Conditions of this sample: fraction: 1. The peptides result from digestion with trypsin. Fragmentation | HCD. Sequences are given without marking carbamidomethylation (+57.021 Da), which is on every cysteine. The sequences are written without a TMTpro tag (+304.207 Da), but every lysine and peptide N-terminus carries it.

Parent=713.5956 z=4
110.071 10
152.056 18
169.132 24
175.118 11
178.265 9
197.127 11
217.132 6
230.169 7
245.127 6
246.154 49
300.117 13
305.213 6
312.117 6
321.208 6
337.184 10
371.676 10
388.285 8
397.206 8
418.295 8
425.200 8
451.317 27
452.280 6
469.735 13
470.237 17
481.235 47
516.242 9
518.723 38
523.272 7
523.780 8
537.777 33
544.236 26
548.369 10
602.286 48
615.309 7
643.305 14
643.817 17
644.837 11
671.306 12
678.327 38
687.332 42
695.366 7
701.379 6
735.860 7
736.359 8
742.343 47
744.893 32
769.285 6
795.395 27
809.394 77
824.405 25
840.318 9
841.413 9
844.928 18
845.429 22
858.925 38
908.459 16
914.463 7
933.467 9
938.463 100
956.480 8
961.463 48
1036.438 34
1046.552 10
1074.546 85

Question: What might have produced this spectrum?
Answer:
1) FNEEHIPDSPFVVPVAS[+79.9663]PSGDAR, probability 0.99

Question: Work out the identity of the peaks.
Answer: y1 (175.118); y2 (246.154); y6 (602.286); y7 (769.285); y8 (840.318); y10 (1036.438); y10^2 (518.723); b1 (452.280); b3 (695.366); b4 (824.405); b5 (961.463); b5^2 (481.235); b6 (1074.546); b6^2 (537.777); b8^2 (643.817); b9^2 (687.332); b10^2 (735.860); b11^2 (809.394); b12^2 (858.925); b13^2 (908.459); y7-H3PO4 (671.306); y8-H3PO4 (742.343); y8-H3PO4^2 (371.676); y9-H3PO4 (841.413); y10-H3PO4 (938.463); y10-H3PO4^2 (469.735); b9-H2O^2 (678.327); a5 (933.467); a6 (1046.552); internal VP-CO (169.132); internal VP (197.127); internal PF-CO (217.132); internal PF (245.127); internal PDS (300.117); internal PDSPF (544.236); internal PDSPFV (643.305); Imm-H (110.071); intact tag (305.213); b10^2 isotope (736.359)

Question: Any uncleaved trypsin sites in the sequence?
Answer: None were missed.

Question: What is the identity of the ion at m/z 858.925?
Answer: The signal at m/z 858.925 corresponds to b12^2, namely the first 12 residues (FNEEHIPDSPFV), charge 2+.

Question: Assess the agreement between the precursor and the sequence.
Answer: Using the theoretical m/z of 713.5960, one obtains an error of -0.6 ppm.

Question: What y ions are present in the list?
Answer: y1, y2, y6, y7, y8 and y10.